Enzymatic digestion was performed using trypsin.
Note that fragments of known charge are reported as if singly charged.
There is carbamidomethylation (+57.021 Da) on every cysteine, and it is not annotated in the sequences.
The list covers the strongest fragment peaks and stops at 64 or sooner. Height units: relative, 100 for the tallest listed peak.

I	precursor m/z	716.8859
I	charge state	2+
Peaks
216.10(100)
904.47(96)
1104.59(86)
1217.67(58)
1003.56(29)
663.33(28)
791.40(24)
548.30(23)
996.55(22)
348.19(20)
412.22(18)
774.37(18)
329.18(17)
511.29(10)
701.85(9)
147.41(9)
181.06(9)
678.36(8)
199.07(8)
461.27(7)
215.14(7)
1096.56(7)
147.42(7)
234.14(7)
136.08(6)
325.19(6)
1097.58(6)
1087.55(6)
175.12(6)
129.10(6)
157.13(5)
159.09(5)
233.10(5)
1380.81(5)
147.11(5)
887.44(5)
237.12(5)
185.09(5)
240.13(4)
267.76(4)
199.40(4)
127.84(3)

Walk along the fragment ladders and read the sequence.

Neutral precursor mass: 1431.757 Da, from m/z 716.8859 at charge 2+.

Here is the y series, read from the C-terminus and starting from water plus a proton (19.018):
y1 147.11: +128.09 = K
y2 234.14: +87.03 = S
y3 348.19: +114.05 = N
y4 461.27: +113.08 = L/I
y5 548.30: +87.03 = S
y6 663.33: +115.03 = D
y7 791.40: +128.07 = Q
y8 904.47: +113.07 = L/I
y9 1003.56: +99.09 = V
y10 1104.59: +101.03 = T
y11 1217.67: +113.08 = L/I
Gap between the last y ion and the whole peptide (MH+): 215.09 = a gap, perhaps N + T, or Q + S

b series, N-terminal residue first, counted from a proton (1.007):
b2 216.10: +215.09 = a gap, perhaps N + T, or Q + S
b3 329.18: +113.08 = L/I

The steps fix (215.09 Da)LTVLQDSLNSK, where a mass stands for residues that they leave open. Mass does not tell L from I, so L stands for either.

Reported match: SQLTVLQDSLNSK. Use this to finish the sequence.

- SQ: calculated 215.091, observed 215.09
The whole peptide comes to 1431.757 Da, against 1431.757 measured.

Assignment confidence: confident
Fragment annotation: 129.10 is y1-H2O; 147.11 is y1; 199.07 is b2-NH3; 215.14 is internal-LT; 216.10 is b2; 234.14 is y2; 329.18 is b3; 348.19 is y3; 412.22 is b4-H2O; 461.27 is y4; 511.29 is b5-H2O; 548.30 is y5; 663.33 is y6; 774.37 is y7-NH3; 791.40 is y7; 887.44 is y8-NH3; 904.47 is y8; 1003.56 is y9; 1087.55 is y10-NH3; 1104.59 is y10; 1217.67 is y11